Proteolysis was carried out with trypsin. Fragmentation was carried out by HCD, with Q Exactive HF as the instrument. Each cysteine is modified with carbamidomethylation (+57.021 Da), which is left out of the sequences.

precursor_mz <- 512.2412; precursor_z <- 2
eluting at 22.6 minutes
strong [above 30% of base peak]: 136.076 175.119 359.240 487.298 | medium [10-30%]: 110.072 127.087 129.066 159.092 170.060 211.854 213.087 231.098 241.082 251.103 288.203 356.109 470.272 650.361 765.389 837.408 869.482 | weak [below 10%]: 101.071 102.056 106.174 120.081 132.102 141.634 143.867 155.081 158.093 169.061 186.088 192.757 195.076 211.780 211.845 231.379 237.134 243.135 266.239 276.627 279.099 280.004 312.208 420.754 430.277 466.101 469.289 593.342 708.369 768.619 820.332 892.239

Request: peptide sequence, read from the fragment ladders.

Precursor at m/z 512.2412 and 2+, hence neutral mass 1022.468 Da.

The y ladder begins at 19.018 (water plus a proton) and is read from the C-terminus:
y1 175.119: +156.101 = R
y2 288.203: +113.084 = L/I
y3 359.240: +71.037 = A
y4 487.298: +128.058 = Q
y5 650.361: +163.063 = Y
y6 765.389: +115.028 = D
Difference between MH+ and the last y ion: 258.09 = tentatively E + E

What the steps support is {258.09}DYQALR; they leave the rest open. Leu and Ile weigh the same, so both are written L.

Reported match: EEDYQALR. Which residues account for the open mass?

Gap 258.09 -> EE (258.085)
Total: 1022.467 Da calculated, 1022.468 Da from the precursor.

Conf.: 99%
Labelled peaks:
- 101.071: immonium Q
- 102.056: a1
- 136.076: immonium Y
- 158.093: y1-NH3
- 175.119: y1
- 231.098: a2
- 241.082: b2-H2O
- 251.103: internal-DY-CO
- 279.099: internal-DY
- 288.203: y2
- 356.109: b3-H2O
- 359.240: y3
- 469.289: y4-H2O
- 470.272: y4-NH3
- 487.298: y4
- 650.361: y5
- 765.389: y6